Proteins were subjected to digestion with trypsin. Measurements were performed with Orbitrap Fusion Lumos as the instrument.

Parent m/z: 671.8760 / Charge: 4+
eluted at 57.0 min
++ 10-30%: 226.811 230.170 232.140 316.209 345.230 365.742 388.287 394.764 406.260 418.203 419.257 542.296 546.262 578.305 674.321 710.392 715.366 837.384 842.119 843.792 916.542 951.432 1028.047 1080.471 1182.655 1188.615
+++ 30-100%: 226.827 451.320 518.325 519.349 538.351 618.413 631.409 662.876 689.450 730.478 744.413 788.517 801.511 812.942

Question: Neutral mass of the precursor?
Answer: Taking the proton mass 1.00728 off the m/z and then multiplying by 4 gives 2683.475 Da.

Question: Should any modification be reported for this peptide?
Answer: Yes. On the peptide: a TMTpro tag on the N-terminus, a TMTpro tag on K11, deamidation on N14 and a TMTpro tag on K16.

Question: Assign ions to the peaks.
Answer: 451.320 = y(1) +K(+304.21), 538.351 = y(2) +S, 710.392 = y(4) +GN(+0.98), 744.413 = y(8)²⁺, 812.942 = y(9)²⁺ +H, 542.296 = y(9)³⁺, 419.257 = b(1) +(+304.21)-N, 518.325 = b(2) +V, 631.409 = b(3) +I, 730.478 = b(4) +V, 801.511 = b(5) +A

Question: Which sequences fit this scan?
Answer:
1. (+304.21)-NVIVAMQHTDK(+304.21)EGN(+0.98)SK(+304.21), probability 0.98

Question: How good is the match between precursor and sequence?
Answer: theoretical_mz=671.8769; error=-1.3 ppm.

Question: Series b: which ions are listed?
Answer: b1, b2, b3, b4 and b5.

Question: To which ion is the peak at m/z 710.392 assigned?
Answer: m/z 710.392 = y(4); the last 4 residues (GNSK), charge 1+.

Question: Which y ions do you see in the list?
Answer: y1, y2, y4, y8 and y9.